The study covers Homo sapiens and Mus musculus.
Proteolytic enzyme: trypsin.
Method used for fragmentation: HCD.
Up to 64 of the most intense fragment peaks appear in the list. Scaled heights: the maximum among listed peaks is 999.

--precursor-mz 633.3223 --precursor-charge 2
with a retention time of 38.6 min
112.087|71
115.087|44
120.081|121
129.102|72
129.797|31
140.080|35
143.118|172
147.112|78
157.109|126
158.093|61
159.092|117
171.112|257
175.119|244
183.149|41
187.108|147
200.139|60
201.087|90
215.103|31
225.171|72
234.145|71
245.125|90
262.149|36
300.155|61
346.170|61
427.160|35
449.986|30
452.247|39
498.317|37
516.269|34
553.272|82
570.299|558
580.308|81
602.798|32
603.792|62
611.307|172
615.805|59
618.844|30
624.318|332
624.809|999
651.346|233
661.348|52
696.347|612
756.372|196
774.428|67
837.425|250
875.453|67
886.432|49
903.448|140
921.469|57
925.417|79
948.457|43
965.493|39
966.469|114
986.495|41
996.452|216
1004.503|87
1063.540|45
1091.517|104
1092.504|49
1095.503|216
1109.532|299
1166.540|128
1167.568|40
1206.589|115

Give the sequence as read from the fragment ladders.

The precursor appears at m/z 633.3223 with charge 2+; its neutral mass is 1264.630 Da.

y ions: C-terminus first, starting mass water plus a proton (19.018):
y1 175.119: +156.101 = R
y2 262.149: +87.030 = S
y ion 696.347: +434.198 = an unread stretch
y ion 925.417: +229.070 = tentatively D + N, order unknown
y ion 996.452: +71.035 = A
y ion 1109.532: +113.080 = L/I
Between the last y ion and the whole peptide (MH+): 156.11 = R

b series, N-terminal end first, starting from the mass of a proton (1.007):
b ion 570.299: +569.292 = an unread stretch
b ion 756.372: +186.073 = W
b ion 903.448: +147.076 = F
b ion 1004.503: +101.055 = T
b ion 1091.517: +87.014 = S
Last b ion to whole peptide (MH+, less water): 156.11 = R

Putting the steps together: RLA<229.070>WFTSR. This is not a full sequence. I and L are not distinguished.

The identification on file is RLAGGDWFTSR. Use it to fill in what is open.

229.070: GGD, 229.070 by calculation
The whole peptide comes to 1264.631 Da, against 1264.630 measured.

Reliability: 99%
Ions assigned: 112.087: imm R-NH3, 120.081: imm F, 157.109: y1-H2O+, 158.093: y1-NH3+, 159.092: imm W, 175.119: y1+, 245.125: y2-NH3+, 262.149: y2+, 346.170: y3-NH3+, 553.272: b6-NH3+, 570.299: b6+, 624.318: precursor-H2O++, 624.809: precursor-NH3++, 696.347: y5+, 756.372: b7+, 875.453: a8+, 886.432: b8-NH3+, 903.448: b8+, 925.417: y8+, 986.495: b9-H2O+, 996.452: y9+, 1004.503: b9+, 1091.517: b10+, 1092.504: y10-NH3+, 1109.532: y10+